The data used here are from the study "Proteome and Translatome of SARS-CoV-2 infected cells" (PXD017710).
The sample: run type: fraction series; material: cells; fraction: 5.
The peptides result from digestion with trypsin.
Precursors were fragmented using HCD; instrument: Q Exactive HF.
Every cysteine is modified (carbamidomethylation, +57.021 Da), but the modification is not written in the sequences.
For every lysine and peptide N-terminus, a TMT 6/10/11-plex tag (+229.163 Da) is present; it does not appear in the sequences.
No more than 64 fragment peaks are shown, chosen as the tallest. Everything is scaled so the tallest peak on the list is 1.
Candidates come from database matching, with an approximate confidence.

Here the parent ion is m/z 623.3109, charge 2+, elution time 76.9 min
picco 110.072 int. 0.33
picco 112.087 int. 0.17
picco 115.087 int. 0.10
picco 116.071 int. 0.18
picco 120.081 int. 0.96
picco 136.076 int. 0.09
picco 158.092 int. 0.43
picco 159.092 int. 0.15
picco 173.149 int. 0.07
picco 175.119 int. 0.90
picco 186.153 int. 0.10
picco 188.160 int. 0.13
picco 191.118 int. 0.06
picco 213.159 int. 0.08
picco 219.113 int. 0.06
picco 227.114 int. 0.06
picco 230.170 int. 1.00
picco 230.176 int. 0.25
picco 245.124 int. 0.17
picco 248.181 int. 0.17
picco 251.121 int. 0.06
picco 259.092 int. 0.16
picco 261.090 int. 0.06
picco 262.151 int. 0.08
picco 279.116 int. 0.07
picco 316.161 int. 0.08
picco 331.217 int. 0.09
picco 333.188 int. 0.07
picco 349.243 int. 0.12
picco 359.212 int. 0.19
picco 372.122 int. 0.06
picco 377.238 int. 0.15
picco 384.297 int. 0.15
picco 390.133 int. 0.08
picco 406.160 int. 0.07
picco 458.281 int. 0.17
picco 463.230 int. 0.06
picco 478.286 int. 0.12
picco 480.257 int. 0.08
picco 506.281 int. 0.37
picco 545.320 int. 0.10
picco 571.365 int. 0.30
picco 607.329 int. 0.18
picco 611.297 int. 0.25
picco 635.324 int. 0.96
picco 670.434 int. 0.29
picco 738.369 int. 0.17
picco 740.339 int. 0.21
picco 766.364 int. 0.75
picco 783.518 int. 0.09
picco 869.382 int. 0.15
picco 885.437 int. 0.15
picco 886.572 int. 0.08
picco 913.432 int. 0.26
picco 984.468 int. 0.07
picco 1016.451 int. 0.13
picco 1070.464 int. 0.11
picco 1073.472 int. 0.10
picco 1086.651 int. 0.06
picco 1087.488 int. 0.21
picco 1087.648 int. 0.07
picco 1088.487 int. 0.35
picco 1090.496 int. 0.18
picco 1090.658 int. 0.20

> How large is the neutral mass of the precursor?
Multiplying (m/z − 1.00728) by 2 gives a neutral mass of 1244.607 Da.

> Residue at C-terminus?
Arginine (R).

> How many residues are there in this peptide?
It has 8 residues.

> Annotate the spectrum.
mz,ion
112.087,immonium R-NH3
120.081,immonium F
158.092,y1-NH3
175.119,y1
191.118,int(FA-CO)
219.113,int(FA)
230.170,intact tag
245.124,y2-NH3
251.121,int(MF-CO)
259.092,int(EE)
261.090,int(EM)
262.151,y2
279.116,int(MF)
316.161,y3-NH3
333.188,y3
349.243,a1
372.122,int(EEM-H2O)
377.238,b1
390.133,int(EEM)
463.230,y4-NH3
478.286,a2
480.257,y4
506.281,b2
607.329,a3
611.297,y5
635.324,b3
738.369,a4
740.339,y6
766.364,b4
869.382,y7
885.437,a5
913.432,b5
984.468,b6

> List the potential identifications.
FEEMFASR, 99%

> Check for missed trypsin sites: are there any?
None were missed.

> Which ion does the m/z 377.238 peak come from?
The peak at m/z 377.238 is b1: the first residue (F), charge 1+.